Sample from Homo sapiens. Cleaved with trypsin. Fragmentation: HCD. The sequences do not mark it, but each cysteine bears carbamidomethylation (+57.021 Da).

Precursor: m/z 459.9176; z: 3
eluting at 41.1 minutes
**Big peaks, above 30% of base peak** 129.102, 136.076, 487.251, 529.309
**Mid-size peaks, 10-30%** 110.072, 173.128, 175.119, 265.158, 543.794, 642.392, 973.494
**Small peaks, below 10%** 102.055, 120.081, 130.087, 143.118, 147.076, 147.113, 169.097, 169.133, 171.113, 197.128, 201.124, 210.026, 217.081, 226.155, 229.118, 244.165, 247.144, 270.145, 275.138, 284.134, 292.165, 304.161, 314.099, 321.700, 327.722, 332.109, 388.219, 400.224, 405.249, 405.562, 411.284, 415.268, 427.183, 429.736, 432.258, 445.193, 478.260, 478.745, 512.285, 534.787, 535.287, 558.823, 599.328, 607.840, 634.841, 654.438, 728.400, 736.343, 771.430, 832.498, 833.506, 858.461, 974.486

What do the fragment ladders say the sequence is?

The precursor at m/z 459.9176, charge 3+, has a neutral mass of 1376.731 Da.

y ladder, starting at 19.018 for water plus a proton, read from the C-terminus:
y1 175.119: +156.101 = R
y2 304.161: +129.042 = E
y3 432.258: +128.097 = K
y4 529.309: +97.051 = P
y5 642.392: +113.083 = L/I
y6 771.430: +129.038 = E
y7 858.461: +87.031 = S
y8 973.494: +115.033 = maybe D
Delta (MH+ - last y): 404.24 = residues not identified by this step

The b series goes from the N-terminus, and its starting value is a proton (1.007):
b2 292.165: +291.158 = possibly K + Y
b3 405.249: +113.084 = L/I

Sequence with mass gaps: [gap 291.158]L[gap 115.033]SELPKER. L is written for L/I.

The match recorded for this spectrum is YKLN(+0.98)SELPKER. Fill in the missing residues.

291.158: YK, 291.158 by calculation
115.033: N(+0.98), 115.027 by calculation
Peptide mass: 1376.730 Da (calculated).

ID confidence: high
Peak annotations:
  529.309 y4
  136.076 imm Y
  487.251 y8++
  543.794 y9++
  973.494 y8
  175.119 y1
  265.158 y4++
  642.392 y5
  429.736 y7++
  771.430 y6
  432.258 y3
  332.109 internal N(+0.98)SE
  607.840 y10++
  858.461 y7
  292.165 b2
  405.562 y10+++
  445.193 internal LN(+0.98)SE
  314.099 internal N(+0.98)SE-H2O
  201.124 internal LN(+0.98)-CO
  217.081 internal SE
  321.700 y5++
  229.118 internal LN(+0.98)
  535.287 y9-H2O++ isotope
  405.249 b3
  534.787 y9-H2O++
  102.055 imm E
  304.161 y2
  226.155 internal PK
  512.285 y4-NH3
  388.219 b3-NH3
  275.138 b2-NH3
  599.328 y10-NH3++